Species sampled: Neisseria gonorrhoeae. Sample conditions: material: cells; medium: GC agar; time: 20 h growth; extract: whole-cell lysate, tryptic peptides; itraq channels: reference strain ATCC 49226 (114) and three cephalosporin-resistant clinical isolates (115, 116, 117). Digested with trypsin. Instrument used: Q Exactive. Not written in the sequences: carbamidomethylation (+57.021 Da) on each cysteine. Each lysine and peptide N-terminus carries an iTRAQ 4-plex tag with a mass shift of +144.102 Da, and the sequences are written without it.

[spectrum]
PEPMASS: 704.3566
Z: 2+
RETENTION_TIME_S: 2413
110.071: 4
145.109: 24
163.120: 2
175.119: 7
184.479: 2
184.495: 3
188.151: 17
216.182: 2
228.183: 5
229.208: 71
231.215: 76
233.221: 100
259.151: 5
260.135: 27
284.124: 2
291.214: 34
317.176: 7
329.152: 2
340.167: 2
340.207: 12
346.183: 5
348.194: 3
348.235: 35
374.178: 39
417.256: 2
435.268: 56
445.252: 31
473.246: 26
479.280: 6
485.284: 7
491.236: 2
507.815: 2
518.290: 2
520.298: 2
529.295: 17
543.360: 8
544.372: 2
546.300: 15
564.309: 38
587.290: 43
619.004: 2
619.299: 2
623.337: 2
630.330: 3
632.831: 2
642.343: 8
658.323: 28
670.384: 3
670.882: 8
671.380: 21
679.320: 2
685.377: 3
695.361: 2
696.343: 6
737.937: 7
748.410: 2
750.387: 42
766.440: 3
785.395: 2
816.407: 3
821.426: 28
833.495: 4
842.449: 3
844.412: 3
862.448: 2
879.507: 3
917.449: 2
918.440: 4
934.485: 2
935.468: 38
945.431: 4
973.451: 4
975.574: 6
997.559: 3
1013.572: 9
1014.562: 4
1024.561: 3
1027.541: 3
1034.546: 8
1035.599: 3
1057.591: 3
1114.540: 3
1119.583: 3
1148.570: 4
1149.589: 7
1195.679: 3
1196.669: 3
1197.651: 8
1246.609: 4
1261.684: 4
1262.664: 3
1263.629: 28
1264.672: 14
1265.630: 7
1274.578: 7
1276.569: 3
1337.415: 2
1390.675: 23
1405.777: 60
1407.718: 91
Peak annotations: 291.214 is y1, 348.235 is y2, 435.268 is y3, 564.309 is y4, 750.387 is y5, 821.426 is y6, 935.468 is y7, 1034.546 is y8, 1148.570 is y9, 260.135 is b1, 374.178 is b2, 473.246 is b3, 587.290 is b4, 658.323 is b5, 844.412 is b6, 973.451 is b7, 417.256 is y3-H2O, 546.300 is y4-H2O, 917.449 is y7-H2O, 918.440 is y7-NH3, 346.183 is a2, 445.252 is a3, 630.330 is a5, 816.407 is a6, 145.109 is whole tag
Likeliest peptide: DNVNAWESGK (99%)
PTMs: only the fixed ones
Explained intensity: 41%
Bond coverage: 9 of 9
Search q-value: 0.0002
Order taken from the database: none